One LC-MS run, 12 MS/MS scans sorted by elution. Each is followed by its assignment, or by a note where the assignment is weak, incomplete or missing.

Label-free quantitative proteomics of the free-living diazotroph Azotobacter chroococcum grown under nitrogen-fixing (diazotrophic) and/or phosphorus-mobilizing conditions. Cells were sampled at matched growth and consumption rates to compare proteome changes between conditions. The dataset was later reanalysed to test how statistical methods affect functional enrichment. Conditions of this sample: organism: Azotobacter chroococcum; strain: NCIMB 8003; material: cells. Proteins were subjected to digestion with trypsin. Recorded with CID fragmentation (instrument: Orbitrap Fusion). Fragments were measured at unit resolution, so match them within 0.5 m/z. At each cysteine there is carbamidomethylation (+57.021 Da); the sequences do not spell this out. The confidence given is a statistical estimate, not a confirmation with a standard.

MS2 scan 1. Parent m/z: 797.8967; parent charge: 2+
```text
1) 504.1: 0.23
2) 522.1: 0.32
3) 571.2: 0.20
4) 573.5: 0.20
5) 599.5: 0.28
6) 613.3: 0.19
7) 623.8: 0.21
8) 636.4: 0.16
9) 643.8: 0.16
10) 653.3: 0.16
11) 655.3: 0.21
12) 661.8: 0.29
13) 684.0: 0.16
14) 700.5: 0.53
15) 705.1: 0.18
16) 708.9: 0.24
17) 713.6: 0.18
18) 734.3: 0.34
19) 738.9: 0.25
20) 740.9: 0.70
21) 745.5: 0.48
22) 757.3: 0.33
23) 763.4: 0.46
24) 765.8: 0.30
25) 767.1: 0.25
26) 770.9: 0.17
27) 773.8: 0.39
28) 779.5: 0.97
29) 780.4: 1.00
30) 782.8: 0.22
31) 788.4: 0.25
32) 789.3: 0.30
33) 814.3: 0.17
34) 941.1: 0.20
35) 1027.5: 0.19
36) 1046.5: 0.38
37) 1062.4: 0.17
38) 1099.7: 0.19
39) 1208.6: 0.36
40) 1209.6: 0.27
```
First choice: SNALYSGSGGTGGPVNR isolated at M+1
Estimated probability: 80%
Precursor neutral mass: 1593.779 Da (M+1 peak)
Ion assignments:
ion	m/z
b(8)	780.4
y(7)	700.5
y(13)	1208.6
y(8)	757.3
p-NH3(2+)	789.3
y(6)	599.5
y(13) isotope	1209.6
p-H2O(2+)	788.4
y(12)-H2O	1027.5
y(9)	814.3
b(6)	636.4

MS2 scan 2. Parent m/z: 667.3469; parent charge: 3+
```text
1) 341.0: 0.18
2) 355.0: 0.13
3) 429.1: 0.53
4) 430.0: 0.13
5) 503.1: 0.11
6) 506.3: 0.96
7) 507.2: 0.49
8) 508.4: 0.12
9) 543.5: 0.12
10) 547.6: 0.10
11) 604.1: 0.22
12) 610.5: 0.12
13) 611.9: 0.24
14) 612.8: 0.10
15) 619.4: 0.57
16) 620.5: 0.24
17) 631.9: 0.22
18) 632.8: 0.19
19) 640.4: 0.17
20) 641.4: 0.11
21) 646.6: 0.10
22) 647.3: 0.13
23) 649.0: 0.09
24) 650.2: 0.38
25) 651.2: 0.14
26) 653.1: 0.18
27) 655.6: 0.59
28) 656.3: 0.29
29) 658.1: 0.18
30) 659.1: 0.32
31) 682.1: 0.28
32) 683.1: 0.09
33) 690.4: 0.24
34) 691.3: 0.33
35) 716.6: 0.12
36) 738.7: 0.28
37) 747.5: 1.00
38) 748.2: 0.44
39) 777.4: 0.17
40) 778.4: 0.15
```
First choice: QHVQQSAVSGAESALPYAR isolated at M+1
Estimated probability: 90%
Calculated mass: 1997.9919 Da; Precursor neutral mass: 1999.019 Da (M+1 peak)
Ion assignments:
ion	m/z
b(15)(2+)	747.5
y(4)	506.3
b(13)(2+)	655.6
y(5)	619.4
b(12)(2+)	611.9
y(5) isotope	620.5
y(6)	690.4
y(7)	777.4
b(6)(2+)	355.0
y(13)(2+) or b(13)-H2O(2+)	646.6
b(11)(2+)	547.6

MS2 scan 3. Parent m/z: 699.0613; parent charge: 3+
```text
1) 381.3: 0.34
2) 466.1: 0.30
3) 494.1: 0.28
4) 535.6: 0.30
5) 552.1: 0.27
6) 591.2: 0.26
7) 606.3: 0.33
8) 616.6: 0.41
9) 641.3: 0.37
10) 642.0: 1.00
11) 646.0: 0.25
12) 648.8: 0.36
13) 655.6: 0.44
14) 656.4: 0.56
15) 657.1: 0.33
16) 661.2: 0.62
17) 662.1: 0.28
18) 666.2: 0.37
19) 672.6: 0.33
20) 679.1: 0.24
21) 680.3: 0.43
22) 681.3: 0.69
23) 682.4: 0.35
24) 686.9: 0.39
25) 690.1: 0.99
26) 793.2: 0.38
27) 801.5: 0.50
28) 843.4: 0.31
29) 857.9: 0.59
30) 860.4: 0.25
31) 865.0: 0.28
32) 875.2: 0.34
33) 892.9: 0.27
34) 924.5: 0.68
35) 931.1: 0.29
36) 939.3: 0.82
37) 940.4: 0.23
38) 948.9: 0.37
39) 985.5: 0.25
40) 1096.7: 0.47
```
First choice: ATHAIVAELKSLAKPCADAK isolated at M+1
Estimated probability: 90%
Calculated mass: 2093.1303 Da; Precursor neutral mass: 2094.162 Da (M+1 peak)
Ion assignments:
ion	m/z
b(18)(2+)	939.3
y(6)	661.2
y(16)(2+)	857.9
b(8)	793.2
b(4)	381.3
a(5)	466.1
b(5)	494.1
y(6) isotope	662.1
b(11)-H2O(2+)	552.1
y(17)(2+)	892.9
y(8)	860.4

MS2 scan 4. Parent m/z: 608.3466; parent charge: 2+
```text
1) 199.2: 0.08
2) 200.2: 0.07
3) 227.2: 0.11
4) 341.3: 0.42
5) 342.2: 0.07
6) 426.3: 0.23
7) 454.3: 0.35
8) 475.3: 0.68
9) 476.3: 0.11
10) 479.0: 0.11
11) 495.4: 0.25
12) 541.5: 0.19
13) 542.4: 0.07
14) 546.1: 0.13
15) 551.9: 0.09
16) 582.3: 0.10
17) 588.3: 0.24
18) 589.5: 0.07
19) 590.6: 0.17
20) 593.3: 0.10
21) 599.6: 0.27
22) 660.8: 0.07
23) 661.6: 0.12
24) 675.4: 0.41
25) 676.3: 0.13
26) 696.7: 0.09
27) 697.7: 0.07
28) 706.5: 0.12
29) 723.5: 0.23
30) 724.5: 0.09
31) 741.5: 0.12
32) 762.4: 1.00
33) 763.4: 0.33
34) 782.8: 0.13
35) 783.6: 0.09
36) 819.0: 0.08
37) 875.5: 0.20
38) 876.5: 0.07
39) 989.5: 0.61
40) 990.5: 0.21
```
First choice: IINISSIN[Deamidated]GQR
Estimated probability: 90%
Close rivals: IINISSINGQ[Deamidated]R (5%)
Calculated mass: 1214.6619 Da; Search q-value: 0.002; Precursor neutral mass: 1214.679 Da
Ion assignments (best match):
ion	m/z
y(7)	762.4
y(4)	475.3
y(9)	989.5
b(3)	341.3
y(6)	675.4
b(4)	454.3
y(7) isotope	763.4
p-H2O(2+)	599.6
y(9)(2+)	495.4
y(5)	588.3
b(7)-H2O	723.5
a(4)	426.3
y(9) isotope	990.5
y(8)	875.5
b(5)	541.5
y(6) isotope	676.3
b(7)	741.5
y(4) isotope	476.3
b(2)	227.2
b(7)-H2O isotope	724.5
y(10)(2+)	551.9
a(2)	199.2
b(5) isotope	542.4
y(8) isotope	876.5
y(5) isotope	589.5

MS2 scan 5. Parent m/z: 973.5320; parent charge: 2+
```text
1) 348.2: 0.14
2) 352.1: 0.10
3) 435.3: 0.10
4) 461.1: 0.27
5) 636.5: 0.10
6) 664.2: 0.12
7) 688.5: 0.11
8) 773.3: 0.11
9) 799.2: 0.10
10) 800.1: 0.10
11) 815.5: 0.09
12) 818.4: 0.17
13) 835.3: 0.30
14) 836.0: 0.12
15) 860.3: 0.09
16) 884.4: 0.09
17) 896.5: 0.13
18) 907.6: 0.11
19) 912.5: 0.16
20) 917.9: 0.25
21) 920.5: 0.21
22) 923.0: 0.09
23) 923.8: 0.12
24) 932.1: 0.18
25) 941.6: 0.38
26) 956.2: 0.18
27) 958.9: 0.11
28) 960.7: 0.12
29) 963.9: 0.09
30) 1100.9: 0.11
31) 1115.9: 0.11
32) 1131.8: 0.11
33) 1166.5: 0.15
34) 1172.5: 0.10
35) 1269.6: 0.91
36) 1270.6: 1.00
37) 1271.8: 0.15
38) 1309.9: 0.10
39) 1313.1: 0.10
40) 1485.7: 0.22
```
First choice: FEALSKPELLENNAELK isolated at M+1
Estimated probability: 85%
Calculated mass: 1944.0204 Da; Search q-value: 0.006; Precursor neutral mass: 1945.049 Da (M+1 peak)
Ion assignments:
ion	m/z
y(11)	1269.6
y(15)(2+)	835.3
b(4)	461.1
b(13)	1485.7
y(8)-H2O	912.5
b(3)	348.2
b(7)	773.3
y(6)	688.5
y(7)-H2O or y(14)(2+)	799.2
y(10)	1172.5
b(8)-H2O	884.4
p-H2O(2+)	963.9

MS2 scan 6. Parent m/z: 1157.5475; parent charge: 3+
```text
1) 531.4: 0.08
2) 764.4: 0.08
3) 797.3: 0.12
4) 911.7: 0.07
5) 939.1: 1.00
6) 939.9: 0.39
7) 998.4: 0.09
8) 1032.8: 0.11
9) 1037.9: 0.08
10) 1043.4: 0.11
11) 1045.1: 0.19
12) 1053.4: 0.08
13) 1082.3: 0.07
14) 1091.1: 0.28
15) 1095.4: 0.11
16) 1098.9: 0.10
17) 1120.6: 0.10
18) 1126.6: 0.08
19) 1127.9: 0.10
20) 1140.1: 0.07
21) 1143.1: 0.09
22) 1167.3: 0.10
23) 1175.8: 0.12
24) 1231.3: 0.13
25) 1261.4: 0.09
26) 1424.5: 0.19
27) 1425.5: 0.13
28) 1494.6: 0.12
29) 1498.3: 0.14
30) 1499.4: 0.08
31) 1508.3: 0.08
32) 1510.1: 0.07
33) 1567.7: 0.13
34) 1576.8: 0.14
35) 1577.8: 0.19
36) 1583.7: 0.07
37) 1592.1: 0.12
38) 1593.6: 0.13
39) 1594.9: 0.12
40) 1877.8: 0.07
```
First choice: TVHHMQDEAANFPDPADRASQEEEFSLELR isolated at M+1
Estimated probability: 60%
Precursor neutral mass: 3469.621 Da (M+1 peak)
Ion assignments:
ion	m/z
y(16)(2+) or b(17)(2+)	939.1
y(18)(2+)	1045.1
y(26)(2+)	1498.3
y(13)-NH3 or b(14)-NH3	1576.8
b(14) or y(13)	1593.6
y(20)(2+)	1175.8
b(14)(2+) or y(13)(2+)	797.3
b(28)(2+)	1592.1
b(19)-H2O(2+)	1043.4
b(10)	1120.6
y(10)-H2O	1261.4
y(6)	764.4

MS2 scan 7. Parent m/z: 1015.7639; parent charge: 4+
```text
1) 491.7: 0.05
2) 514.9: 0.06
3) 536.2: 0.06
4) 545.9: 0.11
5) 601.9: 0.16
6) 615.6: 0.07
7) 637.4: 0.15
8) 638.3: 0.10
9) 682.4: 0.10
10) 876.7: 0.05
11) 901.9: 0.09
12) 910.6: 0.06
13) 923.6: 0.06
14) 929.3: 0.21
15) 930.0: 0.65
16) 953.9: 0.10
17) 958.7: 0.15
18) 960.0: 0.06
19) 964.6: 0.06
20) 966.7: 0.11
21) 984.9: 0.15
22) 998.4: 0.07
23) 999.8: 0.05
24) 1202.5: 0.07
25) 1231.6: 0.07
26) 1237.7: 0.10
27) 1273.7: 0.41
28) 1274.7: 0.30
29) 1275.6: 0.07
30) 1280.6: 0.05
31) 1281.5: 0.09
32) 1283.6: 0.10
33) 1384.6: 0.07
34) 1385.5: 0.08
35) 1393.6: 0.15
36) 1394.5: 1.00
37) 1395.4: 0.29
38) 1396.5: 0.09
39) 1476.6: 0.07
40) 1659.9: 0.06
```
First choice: M[Oxidation]QFQHATASALAPQTEDGDLEVVEEPQAGAVPVRPEPK isolated at M+1
Estimated probability: 55%
Precursor neutral mass: 4059.026 Da (M+1 peak)
Ion assignments:
ion	m/z
b(12)	1273.7
b(12) isotope	1274.7
b(11)(2+)	601.9
b(12)(2+)	637.4
y(26)(2+)	1393.6
y(19)(3+)	682.4
y(24)(2+)	1281.5
y(17)(2+)	901.9
y(26)-H2O(2+)	1384.6
b(11)	1202.5
y(12)-NH3	1231.6

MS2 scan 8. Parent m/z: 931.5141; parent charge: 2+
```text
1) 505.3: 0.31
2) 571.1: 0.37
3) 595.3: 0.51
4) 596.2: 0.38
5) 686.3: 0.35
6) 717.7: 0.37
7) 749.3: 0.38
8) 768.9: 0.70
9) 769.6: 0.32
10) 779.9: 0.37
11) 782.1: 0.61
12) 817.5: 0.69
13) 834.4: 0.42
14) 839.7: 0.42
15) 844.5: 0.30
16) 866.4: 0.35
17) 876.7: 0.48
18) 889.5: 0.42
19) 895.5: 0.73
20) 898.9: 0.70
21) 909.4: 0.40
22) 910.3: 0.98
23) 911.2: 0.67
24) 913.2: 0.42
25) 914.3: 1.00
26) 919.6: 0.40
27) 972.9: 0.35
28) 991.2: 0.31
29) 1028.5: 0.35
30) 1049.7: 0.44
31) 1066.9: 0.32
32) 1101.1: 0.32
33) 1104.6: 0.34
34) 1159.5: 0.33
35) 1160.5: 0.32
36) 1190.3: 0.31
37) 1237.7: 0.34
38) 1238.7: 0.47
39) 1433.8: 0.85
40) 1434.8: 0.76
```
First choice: not identified
Precursor neutral mass: 1861.014 Da

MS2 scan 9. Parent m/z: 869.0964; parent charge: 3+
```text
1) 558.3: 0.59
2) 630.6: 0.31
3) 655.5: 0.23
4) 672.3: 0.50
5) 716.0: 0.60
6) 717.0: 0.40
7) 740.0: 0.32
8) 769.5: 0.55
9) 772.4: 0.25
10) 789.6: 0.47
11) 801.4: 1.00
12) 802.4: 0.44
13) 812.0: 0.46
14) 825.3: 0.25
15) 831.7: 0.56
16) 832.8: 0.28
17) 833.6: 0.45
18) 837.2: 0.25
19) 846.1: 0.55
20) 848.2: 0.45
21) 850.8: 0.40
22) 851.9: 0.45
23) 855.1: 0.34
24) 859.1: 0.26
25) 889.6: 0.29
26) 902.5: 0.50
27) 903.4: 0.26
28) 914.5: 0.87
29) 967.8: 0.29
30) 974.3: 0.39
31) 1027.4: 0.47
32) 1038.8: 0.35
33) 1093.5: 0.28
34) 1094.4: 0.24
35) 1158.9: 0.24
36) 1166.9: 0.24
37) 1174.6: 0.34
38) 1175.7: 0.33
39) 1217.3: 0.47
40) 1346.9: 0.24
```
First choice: TAVEQEMGKHFGDFLLENPNEAK isolated at M+1
Estimated probability: 90%
Close rivals: TAVEQ[Deamidated]EMGKHFGDFLLENPNEAK (10%)
Calculated mass: 2603.2326 Da; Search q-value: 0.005; Precursor neutral mass: 2604.267 Da (M+1 peak)
Ion assignments (best match):
ion	m/z
y(7)	801.4
y(8)	914.5
b(13)(2+)	716.0
y(5)	558.3
b(15)(2+)	846.1
y(6)	672.3
b(16)(2+)	902.5
y(9)	1027.4
b(14)(2+)	789.6
y(7) isotope	802.4
b(9) or y(17)(2+)	974.3
y(18)(2+)	1038.8
y(10)	1174.6
b(10)-H2O or y(19)-H2O(2+)	1093.5
b(15)-H2O(2+) or b(15)-NH3(2+)	837.2
b(7)-NH3 or y(20)-H2O(3+)	772.4
y(12)	1346.9
y(20)(2+)	1166.9

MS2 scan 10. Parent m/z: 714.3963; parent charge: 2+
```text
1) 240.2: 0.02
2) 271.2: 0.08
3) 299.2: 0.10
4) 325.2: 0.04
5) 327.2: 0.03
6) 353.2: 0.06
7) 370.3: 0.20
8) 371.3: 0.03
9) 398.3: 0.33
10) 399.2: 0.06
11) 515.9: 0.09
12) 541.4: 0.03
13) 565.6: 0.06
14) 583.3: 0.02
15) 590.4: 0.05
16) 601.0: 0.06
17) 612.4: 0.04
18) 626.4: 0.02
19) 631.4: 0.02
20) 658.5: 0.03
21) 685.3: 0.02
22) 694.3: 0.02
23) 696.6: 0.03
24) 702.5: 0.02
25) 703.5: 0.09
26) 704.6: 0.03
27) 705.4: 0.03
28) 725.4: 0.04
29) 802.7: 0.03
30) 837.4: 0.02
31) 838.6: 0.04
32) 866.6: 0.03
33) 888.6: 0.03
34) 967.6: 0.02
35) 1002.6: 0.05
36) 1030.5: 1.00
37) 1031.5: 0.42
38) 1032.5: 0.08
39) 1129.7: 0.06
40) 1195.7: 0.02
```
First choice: AGGLVPMVIEQSAR
Estimated probability: 90%
Calculated mass: 1426.7602 Da; Precursor neutral mass: 1426.778 Da
Ion assignments:
ion	m/z
y(9)	1030.5
y(9) isotope	1031.5
b(5)	398.3
a(5)	370.3
b(4)	299.2
y(6)	703.5
y(9)(2+)	515.9
a(4)	271.2
y(10)(2+)	565.6
b(5) isotope	399.2
y(10)	1129.7
y(5)	590.4
b(9)	838.6
b(8)	725.4
y(6) isotope	704.6
y(7)	802.7
b(7)	626.4
b(10)	967.6

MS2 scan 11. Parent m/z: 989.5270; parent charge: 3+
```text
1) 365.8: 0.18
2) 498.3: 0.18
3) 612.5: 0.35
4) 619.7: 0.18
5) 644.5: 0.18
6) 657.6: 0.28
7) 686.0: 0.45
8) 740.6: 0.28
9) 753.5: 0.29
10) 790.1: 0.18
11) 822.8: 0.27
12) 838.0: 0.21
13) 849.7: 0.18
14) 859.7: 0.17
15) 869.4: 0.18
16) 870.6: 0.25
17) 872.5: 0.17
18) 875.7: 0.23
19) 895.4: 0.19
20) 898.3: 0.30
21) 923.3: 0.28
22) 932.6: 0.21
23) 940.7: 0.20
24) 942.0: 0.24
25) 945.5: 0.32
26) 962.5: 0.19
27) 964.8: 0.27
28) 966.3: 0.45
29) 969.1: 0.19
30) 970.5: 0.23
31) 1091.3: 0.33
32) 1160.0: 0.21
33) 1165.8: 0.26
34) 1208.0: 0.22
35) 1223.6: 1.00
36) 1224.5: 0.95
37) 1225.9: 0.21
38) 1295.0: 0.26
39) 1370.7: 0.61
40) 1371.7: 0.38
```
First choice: QKAPNSPVAGQATVFVFPDLNTGNTTYK isolated at M+1
Estimated probability: 50%
Precursor neutral mass: 2965.559 Da (M+1 peak)
Ion assignments:
ion	m/z
y(11)	1223.6
y(11) isotope	1224.5
y(12)	1370.7
y(12)(2+)	686.0
y(12) isotope	1371.7
y(11)(2+)	612.5
b(21)(2+)	1091.3
y(8)	898.3
b(10)-H2O	932.6
b(19)-H2O(2+)	969.1

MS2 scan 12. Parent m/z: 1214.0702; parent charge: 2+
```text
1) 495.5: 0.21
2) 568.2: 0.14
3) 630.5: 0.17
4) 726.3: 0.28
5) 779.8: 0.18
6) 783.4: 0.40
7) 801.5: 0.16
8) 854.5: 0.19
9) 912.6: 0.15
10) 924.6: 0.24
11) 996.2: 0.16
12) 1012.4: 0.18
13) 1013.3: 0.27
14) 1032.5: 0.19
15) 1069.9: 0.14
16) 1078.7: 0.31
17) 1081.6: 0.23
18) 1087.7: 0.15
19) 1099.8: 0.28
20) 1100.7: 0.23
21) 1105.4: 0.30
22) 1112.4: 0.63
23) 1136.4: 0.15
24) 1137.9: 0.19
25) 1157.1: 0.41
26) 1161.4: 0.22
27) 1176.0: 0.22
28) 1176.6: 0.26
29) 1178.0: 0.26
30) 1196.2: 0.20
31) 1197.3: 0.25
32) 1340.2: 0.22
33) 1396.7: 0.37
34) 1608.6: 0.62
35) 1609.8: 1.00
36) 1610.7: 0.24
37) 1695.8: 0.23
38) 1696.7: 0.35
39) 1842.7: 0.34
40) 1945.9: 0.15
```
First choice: QVDQLFSPDGYYTEGPYYQR isolated at M+1
Estimated probability: 99%
Calculated mass: 2425.0863 Da; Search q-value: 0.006; Precursor neutral mass: 2426.126 Da (M+1 peak)
Ion assignments:
ion	m/z
y(13)	1608.6
y(6)	783.4
y(11)	1396.7
y(15)	1842.7
y(5)	726.3
y(9)	1176.6
y(14)	1695.8
b(9)-H2O	1012.4
b(7)-NH3	801.5
y(7)	912.6